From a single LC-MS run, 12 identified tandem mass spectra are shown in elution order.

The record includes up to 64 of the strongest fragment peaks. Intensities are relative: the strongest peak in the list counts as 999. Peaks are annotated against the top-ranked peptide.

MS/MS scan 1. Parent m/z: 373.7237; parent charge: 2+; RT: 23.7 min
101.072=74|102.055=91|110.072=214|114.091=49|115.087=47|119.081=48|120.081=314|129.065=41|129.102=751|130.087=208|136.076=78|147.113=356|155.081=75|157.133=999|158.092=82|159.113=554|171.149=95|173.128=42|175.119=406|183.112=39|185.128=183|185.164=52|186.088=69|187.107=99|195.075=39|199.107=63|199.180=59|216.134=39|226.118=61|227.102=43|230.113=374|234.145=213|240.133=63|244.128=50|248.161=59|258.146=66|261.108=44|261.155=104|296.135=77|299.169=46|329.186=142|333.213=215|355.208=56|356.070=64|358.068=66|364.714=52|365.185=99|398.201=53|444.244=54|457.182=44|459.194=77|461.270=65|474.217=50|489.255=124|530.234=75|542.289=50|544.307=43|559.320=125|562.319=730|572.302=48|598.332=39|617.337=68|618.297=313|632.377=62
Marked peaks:
147.113 → y1
234.145 → y2
333.213 → y3
461.270 → y4
562.319 → y5
185.128 → b2
129.102 → y1-H2O
130.087 → y1-NH3
216.134 → y2-H2O
444.244 → y4-NH3
544.307 → y5-H2O
157.133 → a2
101.072 → immonium Q
Leading candidate: AITQVSK - almost certain
Formula: C32H59N9O11
From protein: Insulin-like growth factor-binding protein 7 (Igfbp7, Q61581)
Location: 146-152

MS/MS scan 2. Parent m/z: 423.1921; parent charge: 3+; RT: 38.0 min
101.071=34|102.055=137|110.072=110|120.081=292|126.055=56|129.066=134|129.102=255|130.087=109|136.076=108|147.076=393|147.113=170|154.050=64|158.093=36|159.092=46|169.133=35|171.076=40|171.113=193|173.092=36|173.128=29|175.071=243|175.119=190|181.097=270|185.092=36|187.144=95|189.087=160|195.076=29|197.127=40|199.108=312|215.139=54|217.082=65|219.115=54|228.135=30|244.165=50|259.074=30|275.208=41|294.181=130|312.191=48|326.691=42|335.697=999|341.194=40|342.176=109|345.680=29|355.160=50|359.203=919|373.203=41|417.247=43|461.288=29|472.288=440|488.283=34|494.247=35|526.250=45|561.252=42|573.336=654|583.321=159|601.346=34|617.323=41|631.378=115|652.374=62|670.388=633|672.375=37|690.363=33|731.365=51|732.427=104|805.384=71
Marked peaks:
147.113 → y1
275.208 → y2
461.288 → y3
690.363 → y5
345.680 → y5^2
805.384 → y6
526.250 → y8^2
217.082 → b2
129.102 → y1-H2O
130.087 → y1-NH3
494.247 → y8-CH4SO^2
189.087 → a2
102.055 → immonium E
159.092 → immonium W
Leading candidate: SEM(+15.99)VDDNWKK - highly likely
Formula: C53H82N14O20S
From protein: Glutamyl aminopeptidase (Enpep, P16406)
Location: 256-265

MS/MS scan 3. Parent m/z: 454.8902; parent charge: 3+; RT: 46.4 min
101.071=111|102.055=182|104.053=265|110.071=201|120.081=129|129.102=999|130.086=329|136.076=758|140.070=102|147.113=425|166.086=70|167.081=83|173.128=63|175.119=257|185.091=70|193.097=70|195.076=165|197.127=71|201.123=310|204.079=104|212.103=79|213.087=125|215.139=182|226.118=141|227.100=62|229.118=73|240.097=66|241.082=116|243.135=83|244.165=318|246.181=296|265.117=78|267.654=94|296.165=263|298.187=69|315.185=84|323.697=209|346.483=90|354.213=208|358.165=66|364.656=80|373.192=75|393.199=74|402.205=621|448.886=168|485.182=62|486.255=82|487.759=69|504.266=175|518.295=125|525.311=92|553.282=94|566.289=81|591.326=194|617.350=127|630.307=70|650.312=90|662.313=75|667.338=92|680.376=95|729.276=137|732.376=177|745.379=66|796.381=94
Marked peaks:
147.113 → y1
246.181 → y2
504.266 → y4
617.350 → y5
732.376 → y6
487.759 → y8^2
553.282 → y9^2
129.102 → y1-H2O
130.086 → y1-NH3
486.255 → y4-H2O
240.097 → b2-H2O
241.082 → b2-NH3
485.182 → b4-H2O
364.656 → b6-H2O^2
101.071 → a1
448.886 → precursor-H2O^3
102.055 → immonium E
104.053 → immonium M
Leading candidate: QEMNKDLEEVK - almost certain
Formula: C56H95N15O22S
From protein: Apolipoprotein A-I (Apoa1, Q00623)
Location: 107-117

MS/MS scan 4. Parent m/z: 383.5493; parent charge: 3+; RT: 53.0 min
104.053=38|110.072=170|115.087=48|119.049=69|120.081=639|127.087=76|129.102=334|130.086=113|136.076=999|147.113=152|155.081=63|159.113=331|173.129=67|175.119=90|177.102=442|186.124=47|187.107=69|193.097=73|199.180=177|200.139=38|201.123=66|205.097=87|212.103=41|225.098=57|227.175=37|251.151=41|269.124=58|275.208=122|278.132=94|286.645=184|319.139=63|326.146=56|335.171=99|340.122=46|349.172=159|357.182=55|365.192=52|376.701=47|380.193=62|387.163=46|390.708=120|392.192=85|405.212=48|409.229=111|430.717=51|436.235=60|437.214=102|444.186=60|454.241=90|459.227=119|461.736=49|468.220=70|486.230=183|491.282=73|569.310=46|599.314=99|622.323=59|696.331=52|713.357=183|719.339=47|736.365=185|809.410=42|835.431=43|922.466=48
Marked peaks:
147.113 → y1
275.208 → y2
491.282 → y4
622.323 → y5
736.365 → y6
835.431 → y7
922.466 → y8
461.736 → y8^2
227.175 → b2
129.102 → y1-H2O
130.086 → y1-NH3
187.107 → y3-NH3^2
719.339 → y6-NH3
199.180 → a2
104.053 → immonium M
Leading candidate: ILSVNMTDKK - almost certain
Formula: C49H89N13O16S
From protein: Sucrase-isomaltase, intestinal (Mgam, A0A571BF69)
Location: 3593-3602
Likely interfering peptide: KGPNGYGFNLHSDK/4 at m/z 384.19, with b2 186.124, y3 349.172, b5 454.241, y4 486.230, y5 599.314, y6 713.357

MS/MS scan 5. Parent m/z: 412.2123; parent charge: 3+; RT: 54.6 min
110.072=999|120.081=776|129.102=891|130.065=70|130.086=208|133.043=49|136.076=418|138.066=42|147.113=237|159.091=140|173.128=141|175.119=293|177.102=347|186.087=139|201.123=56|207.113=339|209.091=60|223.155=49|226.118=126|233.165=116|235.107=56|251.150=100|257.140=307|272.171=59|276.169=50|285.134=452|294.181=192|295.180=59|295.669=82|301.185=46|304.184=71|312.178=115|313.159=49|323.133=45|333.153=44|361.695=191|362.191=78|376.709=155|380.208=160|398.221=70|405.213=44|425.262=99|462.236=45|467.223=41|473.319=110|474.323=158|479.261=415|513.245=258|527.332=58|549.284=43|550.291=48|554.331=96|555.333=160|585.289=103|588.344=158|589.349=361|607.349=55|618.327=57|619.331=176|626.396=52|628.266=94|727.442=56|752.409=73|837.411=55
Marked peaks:
147.113 → y1
294.181 → y2
479.261 → y4
304.184 → y5^2
361.695 → y6^2
837.411 → y7
549.284 → y9^2
285.134 → b2
398.221 → b3
513.245 → b4
628.266 → b5
129.102 → y1-H2O
130.086 → y1-NH3
276.169 → y2-H2O
405.213 → y3-NH3
462.236 → y4-NH3
295.669 → y5-NH3^2
380.208 → b3-H2O
257.140 → a2
186.087 → internal GQ
333.153 → internal GQF
110.072 → immonium H
120.081 → immonium F
Leading candidate: HFLDDKGQFK - almost certain
Formula: C57H83N15O16

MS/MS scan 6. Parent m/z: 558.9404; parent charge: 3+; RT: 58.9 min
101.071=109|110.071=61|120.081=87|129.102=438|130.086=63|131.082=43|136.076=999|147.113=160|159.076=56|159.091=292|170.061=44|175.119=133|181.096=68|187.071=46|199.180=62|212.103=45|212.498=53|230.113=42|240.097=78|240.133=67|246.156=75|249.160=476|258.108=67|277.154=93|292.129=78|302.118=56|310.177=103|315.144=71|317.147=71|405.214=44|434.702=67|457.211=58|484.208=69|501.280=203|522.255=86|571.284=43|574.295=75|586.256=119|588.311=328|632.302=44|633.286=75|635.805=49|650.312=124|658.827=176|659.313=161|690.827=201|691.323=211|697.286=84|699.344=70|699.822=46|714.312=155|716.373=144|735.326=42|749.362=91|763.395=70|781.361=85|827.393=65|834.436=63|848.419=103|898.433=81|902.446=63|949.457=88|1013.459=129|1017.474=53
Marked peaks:
147.113 → y1
310.177 → y2
457.211 → y3
586.256 → y4
714.312 → y5
827.393 → y6
898.433 → y7
1013.459 → y8
571.284 → y9^2
635.805 → y10^2
699.822 → y11^2
781.361 → y12^2
277.154 → b2
405.214 → b3
848.419 → b7
129.102 → y1-H2O
130.086 → y1-NH3
522.255 → y4-CH4SO
650.312 → y5-CH4SO
697.286 → y5-NH3
763.395 → y6-CH4SO
834.436 → y7-CH4SO
949.457 → y8-CH4SO
690.827 → y11-H2O^2
691.323 → y11-NH3^2
749.362 → y12-CH4SO^2
249.160 → a2
159.076 → internal DA-CO
187.071 → internal DA
230.113 → internal QE-CO
240.097 → internal QE-H2O
258.108 → internal QE
292.129 → internal YQ
101.071 → immonium Q
136.076 → immonium Y
Leading candidate: LYQEKDALQEM(+15.99)YK - almost certain
Formula: C74H115N17O25S
From protein: 1-acyl-sn-glycerol-3-phosphate acyltransferase gamma (Agpat3, Q9D517)
Location: 277-289

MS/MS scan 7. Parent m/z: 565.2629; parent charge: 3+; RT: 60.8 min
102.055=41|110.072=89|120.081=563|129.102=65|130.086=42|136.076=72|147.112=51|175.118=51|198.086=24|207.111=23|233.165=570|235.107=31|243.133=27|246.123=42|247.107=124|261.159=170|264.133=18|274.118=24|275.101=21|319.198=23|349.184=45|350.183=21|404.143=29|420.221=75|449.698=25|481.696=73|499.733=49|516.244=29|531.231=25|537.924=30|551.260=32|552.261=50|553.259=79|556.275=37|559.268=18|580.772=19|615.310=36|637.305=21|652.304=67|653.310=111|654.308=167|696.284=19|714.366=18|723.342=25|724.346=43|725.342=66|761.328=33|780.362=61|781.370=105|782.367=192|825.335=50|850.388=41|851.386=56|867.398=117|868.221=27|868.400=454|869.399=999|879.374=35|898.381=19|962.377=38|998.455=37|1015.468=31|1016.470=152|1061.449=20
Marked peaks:
147.112 → y1
319.198 → y3
696.284 → y6
825.335 → y7
962.377 → y8
481.696 → y8^2
1061.449 → y9
531.231 → y9^2
580.772 → y10^2
637.305 → y11^2
129.102 → y1-H2O
130.086 → y1-NH3
761.328 → y7-CH4SO
898.381 → y8-CH4SO
449.698 → y8-CH4SO^2
274.118 → b2-H2O
275.101 → b2-NH3
404.143 → b3-NH3
516.244 → b4-H2O
615.310 → b5-H2O
264.133 → a2
102.055 → immonium E
110.072 → immonium H
136.076 → immonium Y
Leading candidate: QYELVVHEDM(+15.99)DTAK - highly likely
Formula: C72H112N18O27S
From protein: NADPH--cytochrome P450 reductase (Por, P37040)
Location: 244-257
Likely interfering peptide: LFSGATMASSR/2 at m/z 564.28, with y1 175.118, b2 261.159, y3 349.184, y4 420.221, y5 551.260, y6 652.304, y7 723.342, y8 780.362, y9 867.398

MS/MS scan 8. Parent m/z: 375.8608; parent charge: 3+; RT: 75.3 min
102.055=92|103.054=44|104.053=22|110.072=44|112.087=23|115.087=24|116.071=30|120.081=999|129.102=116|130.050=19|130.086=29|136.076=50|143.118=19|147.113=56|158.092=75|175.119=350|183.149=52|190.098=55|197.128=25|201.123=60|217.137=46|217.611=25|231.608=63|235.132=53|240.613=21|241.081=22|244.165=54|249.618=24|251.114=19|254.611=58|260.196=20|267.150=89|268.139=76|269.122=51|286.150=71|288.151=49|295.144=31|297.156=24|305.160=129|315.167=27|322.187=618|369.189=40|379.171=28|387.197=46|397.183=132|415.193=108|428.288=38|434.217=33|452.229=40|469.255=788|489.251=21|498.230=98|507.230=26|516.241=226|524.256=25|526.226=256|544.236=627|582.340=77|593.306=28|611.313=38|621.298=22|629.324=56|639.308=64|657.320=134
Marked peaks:
175.119 → y1
322.187 → y2
469.255 → y3
235.132 → y3^2
582.340 → y4
286.150 → b2
415.193 → b3
544.236 → b4
657.320 → b5
158.092 → y1-NH3
305.160 → y2-NH3
452.229 → y3-NH3
268.139 → b2-H2O
269.122 → b2-NH3
397.183 → b3-H2O
526.226 → b4-H2O
639.308 → b5-H2O
102.055 → a1
387.197 → a3
516.241 → a4
629.324 → a5
267.150 → internal FF-CO
295.144 → internal FF
112.087 → immonium R-NH3
120.081 → immonium F
Leading candidate: EREELFFR - almost certain
Formula: C51H76N14O15

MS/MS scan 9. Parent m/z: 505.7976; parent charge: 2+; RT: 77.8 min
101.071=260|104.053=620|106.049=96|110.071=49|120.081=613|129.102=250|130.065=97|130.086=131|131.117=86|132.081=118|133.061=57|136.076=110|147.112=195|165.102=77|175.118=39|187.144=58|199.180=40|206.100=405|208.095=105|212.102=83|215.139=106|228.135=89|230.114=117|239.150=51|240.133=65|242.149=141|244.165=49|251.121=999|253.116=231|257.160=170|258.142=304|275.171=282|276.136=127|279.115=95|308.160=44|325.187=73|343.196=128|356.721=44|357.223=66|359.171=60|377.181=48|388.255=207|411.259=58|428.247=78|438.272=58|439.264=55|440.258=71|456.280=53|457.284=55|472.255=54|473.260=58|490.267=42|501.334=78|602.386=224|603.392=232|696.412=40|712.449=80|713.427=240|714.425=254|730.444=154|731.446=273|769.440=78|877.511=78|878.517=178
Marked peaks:
147.112 → y1
244.165 → y2
428.247 → y4
769.440 → y7
242.149 → b2
129.102 → y1-H2O
130.086 → y1-NH3
101.071 → immonium Q
Leading candidate: LQDLLPSPK - highly likely
Formula: C46H79N11O14
From protein: lysophospholipase (Pnpla6, A0A140LI54)
Location: 12-20
Likely interfering peptide: MFQTLIQK/2 at m/z 504.78, with y2 275.171, b2 279.115, y3 388.255, y4 501.334, y5 602.386, y6 730.444, y7 877.511

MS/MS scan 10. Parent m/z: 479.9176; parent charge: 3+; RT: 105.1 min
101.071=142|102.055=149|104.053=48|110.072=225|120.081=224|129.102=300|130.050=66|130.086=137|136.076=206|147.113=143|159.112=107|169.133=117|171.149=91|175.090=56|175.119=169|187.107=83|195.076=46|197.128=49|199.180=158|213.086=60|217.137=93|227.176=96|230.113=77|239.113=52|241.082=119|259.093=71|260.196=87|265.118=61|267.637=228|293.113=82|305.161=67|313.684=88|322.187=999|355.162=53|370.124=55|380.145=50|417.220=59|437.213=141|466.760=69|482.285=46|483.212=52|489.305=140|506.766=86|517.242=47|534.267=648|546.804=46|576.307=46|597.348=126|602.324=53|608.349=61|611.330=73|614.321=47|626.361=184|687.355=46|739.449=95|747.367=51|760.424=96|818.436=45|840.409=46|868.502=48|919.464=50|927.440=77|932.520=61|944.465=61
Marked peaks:
175.119 → y1
322.187 → y2
437.213 → y3
534.267 → y4
267.637 → y4^2
919.464 → y8
227.176 → b2
305.161 → y2-NH3
517.242 → y4-NH3
199.180 → a2
213.086 → internal PD
265.118 → internal YE-CO
293.113 → internal YE
380.145 → internal YES
102.055 → immonium E
120.081 → immonium F
136.076 → immonium Y
Leading candidate: LLYESANIPDFR - almost certain
Formula: C66H100N16O20

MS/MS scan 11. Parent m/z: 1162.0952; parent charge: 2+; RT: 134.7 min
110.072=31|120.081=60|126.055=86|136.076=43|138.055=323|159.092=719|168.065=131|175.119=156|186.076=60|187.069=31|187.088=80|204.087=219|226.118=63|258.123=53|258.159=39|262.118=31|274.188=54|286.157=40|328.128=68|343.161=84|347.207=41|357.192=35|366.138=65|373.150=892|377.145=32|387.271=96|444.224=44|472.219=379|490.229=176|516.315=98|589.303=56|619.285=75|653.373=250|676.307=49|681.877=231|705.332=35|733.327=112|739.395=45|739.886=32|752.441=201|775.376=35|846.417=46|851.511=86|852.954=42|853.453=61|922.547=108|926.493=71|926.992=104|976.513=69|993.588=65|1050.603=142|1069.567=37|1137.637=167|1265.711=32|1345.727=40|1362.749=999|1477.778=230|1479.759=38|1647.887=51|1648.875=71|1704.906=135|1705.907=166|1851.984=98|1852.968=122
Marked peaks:
175.119 → y1
274.188 → y2
387.271 → y3
516.315 → y4
653.373 → y5
752.441 → y6
851.511 → y7
922.547 → y8
993.588 → y9
1050.603 → y10
1137.637 → y11
1362.749 → y13
681.877 → y13^2
1477.778 → y14
739.395 → y14^2
1647.887 → y16
1704.906 → y17
852.954 → y17^2
1851.984 → y18
926.493 → y18^2
187.069 → b2
373.150 → b3
472.219 → b4
619.285 → b5
676.307 → b6
733.327 → b7
846.417 → b8
1345.727 → y13-NH3
444.224 → a4
705.332 → a7
226.118 → internal PQ
258.123 → internal AW
258.159 → internal WV-CO
262.118 → internal FGG
286.157 → internal WV
343.161 → internal GGID
357.192 → internal AWV
110.072 → immonium H
120.081 → immonium F
159.092 → immonium W
853.453 → y17^2 M+1
926.992 → y18^2 M+1
1705.907 → y17 M+1
Leading candidate: DAWVFGGIDPQSGAAVVHEIVR - almost certain
Formula: C105H159N29O31
From protein: Glutamate carboxypeptidase 2 (Folh1, O35409)
Location: 381-402

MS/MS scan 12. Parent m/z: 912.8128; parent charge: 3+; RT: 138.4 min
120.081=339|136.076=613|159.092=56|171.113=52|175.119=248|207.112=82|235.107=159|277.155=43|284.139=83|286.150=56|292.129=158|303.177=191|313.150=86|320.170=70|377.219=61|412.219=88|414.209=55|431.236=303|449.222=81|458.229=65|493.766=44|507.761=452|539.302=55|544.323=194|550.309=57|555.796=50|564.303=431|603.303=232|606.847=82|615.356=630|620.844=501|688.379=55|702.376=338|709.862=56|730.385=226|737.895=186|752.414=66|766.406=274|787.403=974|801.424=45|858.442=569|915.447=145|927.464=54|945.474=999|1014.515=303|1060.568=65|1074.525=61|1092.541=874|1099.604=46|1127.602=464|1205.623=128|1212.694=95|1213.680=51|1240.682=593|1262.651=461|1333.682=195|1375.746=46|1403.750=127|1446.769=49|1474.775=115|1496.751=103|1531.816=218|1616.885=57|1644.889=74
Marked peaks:
175.119 → y1
303.177 → y2
431.236 → y3
544.323 → y4
615.356 → y5
730.385 → y6
787.403 → y7
858.442 → y8
945.474 → y9
1092.541 → y10
1205.623 → y11
1262.651 → y12
1333.682 → y13
1496.751 → y14
320.170 → b2
603.303 → b4
915.447 → b7
458.229 → b7^2
1014.515 → b8
507.761 → b8^2
1127.602 → b9
564.303 → b9^2
1240.682 → b10
620.844 → b10^2
1403.750 → b11
702.376 → b11^2
1474.775 → b12
737.895 → b12^2
1531.816 → b13
766.406 → b13^2
1644.889 → b14
286.150 → y2-NH3
414.209 → y3-NH3
927.464 → y9-H2O
1074.525 → y10-H2O
449.222 → b7-H2O^2
1099.604 → a9
1212.694 → a10
1375.746 → a11
1616.885 → a14
171.113 → internal GL
207.112 → internal YA-CO
235.107 → internal YA
277.155 → internal LY
284.139 → internal PW
292.129 → internal YAG
313.150 → internal PTN
412.219 → internal PTNV
120.081 → immonium F
136.076 → immonium Y
159.092 → immonium W
Leading candidate: RYPWPTNVLLYAGLFSAGDALQQR - almost certain
Formula: C127H190N34O34
From protein: Mpv17-like protein (Mpv17l, Q99MS3)
Location: 14-37

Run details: Sample species: Mus musculus. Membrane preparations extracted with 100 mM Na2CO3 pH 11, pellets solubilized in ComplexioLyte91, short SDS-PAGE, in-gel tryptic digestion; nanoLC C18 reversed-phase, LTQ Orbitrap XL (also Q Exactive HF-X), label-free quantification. Recorded for this sample: genotype: wild type; material: kidney; extract: integral membrane fraction (carbonate-extracted); time: adult. The enzyme used for digestion was trypsin.